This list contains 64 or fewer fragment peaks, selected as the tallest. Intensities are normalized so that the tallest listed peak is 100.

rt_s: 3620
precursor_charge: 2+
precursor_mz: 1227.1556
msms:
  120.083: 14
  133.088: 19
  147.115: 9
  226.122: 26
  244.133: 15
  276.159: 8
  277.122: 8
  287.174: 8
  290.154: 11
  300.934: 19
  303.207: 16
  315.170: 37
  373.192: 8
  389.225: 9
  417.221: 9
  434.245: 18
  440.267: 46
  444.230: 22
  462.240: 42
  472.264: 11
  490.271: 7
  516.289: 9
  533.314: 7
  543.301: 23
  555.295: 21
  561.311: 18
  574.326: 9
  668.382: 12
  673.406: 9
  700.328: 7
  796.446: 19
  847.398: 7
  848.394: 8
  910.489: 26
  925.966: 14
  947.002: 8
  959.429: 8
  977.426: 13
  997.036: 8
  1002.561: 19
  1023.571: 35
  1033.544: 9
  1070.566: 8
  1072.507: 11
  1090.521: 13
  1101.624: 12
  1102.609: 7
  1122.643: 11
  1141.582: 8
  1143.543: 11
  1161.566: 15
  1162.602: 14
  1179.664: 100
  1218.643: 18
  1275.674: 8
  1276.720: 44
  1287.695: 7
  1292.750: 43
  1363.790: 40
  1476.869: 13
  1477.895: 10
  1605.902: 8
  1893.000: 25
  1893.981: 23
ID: ATAAFVGDDELAIGVLNGAIDHGVK, near certain
Modified residues: none
Molecular formula: C108H173N29O36
Monoisotopic mass: 2452.2598 Da
Precursor mass error: +15.0 ppm
Explained intensity: 70%
Bonds covered: 18 of 24
From protein: Catabolite control protein A (ccpA, A0AAW9K3S8)
Residues: 241-265
Observed mass: 2452.297 Da
Order not fixed by the main ion series: A1-A3, G7-D9, G18-A19, G23-V24
Marked peaks:
mz,ion
120.08,imm F
147.12,y1+
226.12,b3-H2O+
244.13,b3+
287.17,a4+
290.15,internal AAF
303.21,y3+
315.17,b4+
389.23,internal AAFV
434.25,a5+
440.27,y4+
444.23,b5-H2O+
462.24,b5+
533.31,a6+
543.30,b6-H2O+
555.30,y5+
561.31,b6+
668.38,y6+
796.45,y8+
848.39,b9+
910.49,y9+
947.00,y19++
959.43,b10-H2O+
977.43,b10+
1023.57,y10+
1072.51,b11-H2O+
1090.52,b11+
1122.64,y11+
1143.54,b12-H2O+
1161.57,b12+
1179.66,y12+
1218.64,prec-NH3++
1292.75,y13+
1363.79,y14+
1476.87,y15+
1893.00,y19+

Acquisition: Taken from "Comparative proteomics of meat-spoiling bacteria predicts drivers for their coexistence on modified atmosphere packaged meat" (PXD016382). Experimental condition: material: bacterial cells; medium: meat simulation medium; time: exponential growth phase. Proteolysis: trypsin. Mass spectrometer: Q Exactive HF-X. Fragmentation method: HCD.